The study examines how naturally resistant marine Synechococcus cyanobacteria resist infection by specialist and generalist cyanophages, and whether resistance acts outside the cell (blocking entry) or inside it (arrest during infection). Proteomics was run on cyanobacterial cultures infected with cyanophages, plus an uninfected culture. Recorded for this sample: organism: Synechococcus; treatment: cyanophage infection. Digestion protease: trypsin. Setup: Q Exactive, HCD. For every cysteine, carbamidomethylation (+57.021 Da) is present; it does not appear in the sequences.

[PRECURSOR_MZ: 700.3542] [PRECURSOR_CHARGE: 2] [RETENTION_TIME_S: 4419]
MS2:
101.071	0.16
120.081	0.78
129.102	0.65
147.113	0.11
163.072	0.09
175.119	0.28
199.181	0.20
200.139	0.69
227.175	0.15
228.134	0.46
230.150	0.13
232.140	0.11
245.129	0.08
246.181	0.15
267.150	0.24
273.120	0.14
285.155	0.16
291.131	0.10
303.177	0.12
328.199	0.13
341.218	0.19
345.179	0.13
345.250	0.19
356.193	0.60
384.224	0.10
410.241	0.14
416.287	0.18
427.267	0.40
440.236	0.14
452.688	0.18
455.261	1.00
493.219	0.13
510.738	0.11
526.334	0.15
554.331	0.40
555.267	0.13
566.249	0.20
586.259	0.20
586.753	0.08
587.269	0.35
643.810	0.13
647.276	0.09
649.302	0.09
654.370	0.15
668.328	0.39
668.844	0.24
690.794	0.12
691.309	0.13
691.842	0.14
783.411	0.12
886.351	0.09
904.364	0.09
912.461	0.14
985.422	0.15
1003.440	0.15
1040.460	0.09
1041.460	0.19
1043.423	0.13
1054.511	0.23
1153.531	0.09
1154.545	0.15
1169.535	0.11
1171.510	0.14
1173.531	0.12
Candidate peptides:
* LLNM(+15.99)EETLHQR (prob. 99%)
Mods: oxidation on M4
Elemental formula: C58H98N18O20S
Precursor mass error: +0.9 ppm
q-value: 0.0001
Observed mass: 1398.694 Da
Order taken from the database: T7-L8
Explained peaks:
- y1, 175.119
- y2, 303.177
- y3, 440.236
- y5, 654.370
- y6, 783.411
- y7, 912.461
- y9, 1173.531
- y9^2, 587.269
- y10^2, 643.810
- b2, 227.175
- b3, 341.218
- y9-CH4SO^2, 555.267
- a2, 199.181
- precursor-NH3^2, 691.842
- imm Q, 101.071